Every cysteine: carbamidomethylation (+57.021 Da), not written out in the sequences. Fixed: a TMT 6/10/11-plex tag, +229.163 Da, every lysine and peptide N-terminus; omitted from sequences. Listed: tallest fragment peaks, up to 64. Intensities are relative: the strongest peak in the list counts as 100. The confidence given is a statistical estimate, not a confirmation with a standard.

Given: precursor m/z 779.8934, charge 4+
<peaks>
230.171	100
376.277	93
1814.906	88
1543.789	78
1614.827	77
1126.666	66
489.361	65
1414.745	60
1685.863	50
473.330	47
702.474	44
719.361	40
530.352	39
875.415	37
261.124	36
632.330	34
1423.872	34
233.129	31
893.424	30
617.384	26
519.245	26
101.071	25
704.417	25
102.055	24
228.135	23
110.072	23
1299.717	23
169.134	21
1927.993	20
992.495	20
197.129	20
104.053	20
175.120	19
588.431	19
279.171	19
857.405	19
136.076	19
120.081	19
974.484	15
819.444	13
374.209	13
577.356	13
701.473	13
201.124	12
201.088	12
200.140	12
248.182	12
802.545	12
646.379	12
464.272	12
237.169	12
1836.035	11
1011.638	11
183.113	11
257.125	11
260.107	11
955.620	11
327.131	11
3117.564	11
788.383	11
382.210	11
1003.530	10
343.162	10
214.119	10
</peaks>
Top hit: CELSSSVQTDINLPYLTM[+15.9949]DSSGPK
Assignment confidence: very likely
PTMs: oxidation on M18; Molecular formula: C127[13C]8H220N30[15N]2O47S2; Calculated mass: 3115.5459 Da; Precursor mass error: -0.5 ppm; Cleavages seen: 11 of 23; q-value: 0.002; Source protein: Stress-70 protein, mitochondrial (HSPA9, P38646); Residues: 317-340; Precursor neutral mass: 3115.544 Da; Stretches of unproven order: C1-E2, Q8-M18
Peaks accounted for: imm(Q) at 101.071, imm(E) at 102.055, imm(M) at 104.053, imm(Y) at 136.076, whole tag at 230.171, y2++ at 237.169, int(DIN) at 343.162, int(LPY) at 374.209, y1+ at 376.277, y2+ at 473.330, b2+ at 519.245, y3+ at 530.352, y4+ at 617.384, b3+ at 632.330, y5+ at 704.417, b4+ at 719.361, b5-H2O+ at 788.383, y6+ at 819.444, b6-H2O+ at 875.415, b6+ at 893.424, b7-H2O+ at 974.484, b7+ at 992.495, y8-CH4SO+ at 1003.530

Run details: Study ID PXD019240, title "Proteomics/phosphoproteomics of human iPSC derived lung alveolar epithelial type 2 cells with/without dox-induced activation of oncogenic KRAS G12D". This one is from Homo sapiens. Recorded for this sample: strain: iPSC line with NKX2-1 GFP and SFTPC tdTomato reporters; material: iPSC-derived alveolar epithelial type 2 cells; genotype: doxycycline-inducible KRAS G12D in AAVS1; extract: whole proteome; tmt mix: doxycycline vs vehicle. The proteins underwent trypsin digestion. The instrument used was Q Exactive HF-X. Peaks come from MaxQuant's processed lists, in which most multiply charged fragments are given as 1+.